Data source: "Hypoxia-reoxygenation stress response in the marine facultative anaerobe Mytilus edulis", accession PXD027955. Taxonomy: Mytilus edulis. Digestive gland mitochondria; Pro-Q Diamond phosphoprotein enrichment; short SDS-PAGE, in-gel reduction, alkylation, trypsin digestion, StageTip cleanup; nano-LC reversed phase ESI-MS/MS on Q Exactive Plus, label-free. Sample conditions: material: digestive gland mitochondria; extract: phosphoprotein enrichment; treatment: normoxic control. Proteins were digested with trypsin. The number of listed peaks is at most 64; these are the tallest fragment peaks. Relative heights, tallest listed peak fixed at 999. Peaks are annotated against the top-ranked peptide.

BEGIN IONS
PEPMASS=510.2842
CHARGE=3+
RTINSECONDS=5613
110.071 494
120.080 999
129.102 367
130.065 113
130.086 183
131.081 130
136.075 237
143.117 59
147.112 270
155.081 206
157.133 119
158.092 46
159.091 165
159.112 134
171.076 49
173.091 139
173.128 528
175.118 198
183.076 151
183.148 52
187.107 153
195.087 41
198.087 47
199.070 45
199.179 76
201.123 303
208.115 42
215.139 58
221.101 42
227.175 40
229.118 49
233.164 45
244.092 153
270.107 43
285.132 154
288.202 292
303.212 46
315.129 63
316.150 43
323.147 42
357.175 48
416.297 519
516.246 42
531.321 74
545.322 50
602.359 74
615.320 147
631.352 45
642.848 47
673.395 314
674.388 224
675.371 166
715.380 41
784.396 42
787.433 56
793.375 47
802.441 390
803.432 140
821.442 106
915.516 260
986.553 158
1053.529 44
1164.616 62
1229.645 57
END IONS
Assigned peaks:
147.112  y1 +K
303.212  y2 +R
416.297  y3 +I
531.321  y4 +D
602.359  y5 +A
673.395  y6 +A
802.441  y7 +E
915.516  y8 +L
986.553  y9 +A
1229.645  y11 +DQ
615.320  y11 2+
715.380  y13 2+ +SL
187.107  b2 +VS
129.102  y1-H2O
130.086  y1-NH3
159.112  a2
315.129  internal DQA
316.150  internal SLD
357.175  internal LDQ
What it could be:
1) VSLDQALEAADIRK | 99%
Chemical formula: C65H113N19O23 | Backbone bonds with an ion: 12 of 13 | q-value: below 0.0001 | Source protein: von Willebrand factor A domain-containing protein 8 (MEDL_28533, A0A8S3S2G1) | Species: Mytilus edulis | Neutral mass: 1527.831 Da